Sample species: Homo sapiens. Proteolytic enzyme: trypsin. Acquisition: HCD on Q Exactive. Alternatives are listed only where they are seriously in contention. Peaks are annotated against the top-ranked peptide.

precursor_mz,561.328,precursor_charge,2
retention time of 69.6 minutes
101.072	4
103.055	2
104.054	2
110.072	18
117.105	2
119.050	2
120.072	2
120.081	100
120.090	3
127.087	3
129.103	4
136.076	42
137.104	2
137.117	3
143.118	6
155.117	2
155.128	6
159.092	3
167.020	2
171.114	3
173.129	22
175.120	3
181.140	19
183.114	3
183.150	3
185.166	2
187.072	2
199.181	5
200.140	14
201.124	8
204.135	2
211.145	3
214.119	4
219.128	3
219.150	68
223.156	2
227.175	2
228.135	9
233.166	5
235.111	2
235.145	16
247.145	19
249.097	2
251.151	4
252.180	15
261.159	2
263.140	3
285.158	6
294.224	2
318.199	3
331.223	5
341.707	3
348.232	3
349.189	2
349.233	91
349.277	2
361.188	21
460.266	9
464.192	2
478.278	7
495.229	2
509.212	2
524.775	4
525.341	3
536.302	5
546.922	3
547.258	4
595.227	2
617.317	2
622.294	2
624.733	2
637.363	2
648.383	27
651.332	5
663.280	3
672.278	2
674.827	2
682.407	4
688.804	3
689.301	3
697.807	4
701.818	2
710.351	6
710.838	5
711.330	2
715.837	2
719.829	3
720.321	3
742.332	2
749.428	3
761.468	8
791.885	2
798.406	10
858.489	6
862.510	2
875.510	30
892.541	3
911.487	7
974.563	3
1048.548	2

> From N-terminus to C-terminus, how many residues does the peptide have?
10 amino acid residues.

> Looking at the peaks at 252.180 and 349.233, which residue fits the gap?
Peak-to-peak difference 97.053; matches proline (P), residue mass 97.053.

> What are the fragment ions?
mz,ion
155.13,y1
252.18,y2
349.23,y3
478.28,y4
648.38,y6
761.47,y7
875.51,y8
247.15,b2
361.19,b3
137.12,y1-H2O
331.22,y3-H2O
460.27,y4-H2O
858.49,y8-NH3
219.15,a2
143.12,int LG-CO
171.11,int LG
200.14,int NL-CO
214.12,int VN
228.14,int NL
285.16,int NLG
120.08,imm(F)

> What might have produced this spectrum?
FVNLGIEPPK(+8.01)
Confidence: 99%

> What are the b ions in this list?
b2 and b3.

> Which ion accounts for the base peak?
m/z 120.081 corresponds to imm(F), i.e. the immonium ion of phenylalanine.